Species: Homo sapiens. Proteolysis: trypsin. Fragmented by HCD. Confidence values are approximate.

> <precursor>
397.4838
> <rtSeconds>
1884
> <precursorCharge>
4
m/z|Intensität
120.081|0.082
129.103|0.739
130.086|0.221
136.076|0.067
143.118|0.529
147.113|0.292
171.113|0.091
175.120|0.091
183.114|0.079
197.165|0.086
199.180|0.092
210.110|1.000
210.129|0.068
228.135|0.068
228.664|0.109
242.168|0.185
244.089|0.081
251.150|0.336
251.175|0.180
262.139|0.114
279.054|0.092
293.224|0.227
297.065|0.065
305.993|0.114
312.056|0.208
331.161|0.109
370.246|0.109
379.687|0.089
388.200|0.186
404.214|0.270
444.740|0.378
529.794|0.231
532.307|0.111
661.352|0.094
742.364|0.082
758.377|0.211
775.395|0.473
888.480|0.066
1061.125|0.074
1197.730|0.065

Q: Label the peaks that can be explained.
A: y1 (147.11); y2 (262.14); y4 (404.21); y5 (532.31); y6 (661.35); y7 (775.40); y7++ (388.20); y8 (888.48); y8++ (444.74); y10++ (529.79); y1-H2O (129.10); y1-NH3 (130.09); y7-NH3 (758.38); y7-NH3++ (379.69)

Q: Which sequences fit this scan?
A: LKSSIGLINEKAADK, probability 99%